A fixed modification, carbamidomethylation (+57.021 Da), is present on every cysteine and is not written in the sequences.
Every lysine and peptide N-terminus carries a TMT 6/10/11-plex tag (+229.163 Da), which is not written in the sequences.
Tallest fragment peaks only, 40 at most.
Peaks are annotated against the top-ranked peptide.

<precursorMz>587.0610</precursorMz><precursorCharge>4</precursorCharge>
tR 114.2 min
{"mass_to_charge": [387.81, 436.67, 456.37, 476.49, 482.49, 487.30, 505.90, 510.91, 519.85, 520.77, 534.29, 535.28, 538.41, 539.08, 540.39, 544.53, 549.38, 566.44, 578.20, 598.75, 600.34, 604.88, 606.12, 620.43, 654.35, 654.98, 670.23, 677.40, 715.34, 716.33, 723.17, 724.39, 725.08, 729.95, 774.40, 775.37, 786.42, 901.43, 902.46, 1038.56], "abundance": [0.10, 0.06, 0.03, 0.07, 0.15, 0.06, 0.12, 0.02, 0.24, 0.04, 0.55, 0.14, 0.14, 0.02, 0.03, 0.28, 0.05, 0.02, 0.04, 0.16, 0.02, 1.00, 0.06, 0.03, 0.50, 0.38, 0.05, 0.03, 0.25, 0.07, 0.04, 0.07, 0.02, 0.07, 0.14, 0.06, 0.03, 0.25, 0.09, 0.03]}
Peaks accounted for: y10+++ at 482.49, b3+ at 487.30, b8++ at 519.85, y4+ at 534.29, y4+ M+1 at 535.28, y12+++ at 544.53, b4+ at 600.34, b13+++ at 604.88, y9++ at 654.35, b5+ at 715.34, b5+ M+1 at 716.33, y10++ at 723.17, b6+ at 786.42, b7+ at 901.43, b7+ M+1 at 902.46, b8+ at 1038.56
Best hit: GAELDADHPGFKDPVYR 99%
Precursor mass error: -2.9 ppm | Matched intensity: 67% | Protein match: Phenylalanine-4-hydroxylase (Pah, P04176) | Protein positions: 139-155 | Cleavage: one end was not made by the enzyme | Residues the ladder does not order: G1-E3, P9-D13, P14-R17

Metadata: The sample was sourced from Rattus norvegicus. Recorded for this sample: strain: Han Wistar (RjHan:WI); time: 12 weeks on diet; diet: CDAA and CSAA animals mixed in one TMT plex. Peptides were produced with trypsin as the protease. MS/MS on Orbitrap Fusion Lumos, fragmentation by CID. The fragment scans are low resolution (about ±0.5 m/z).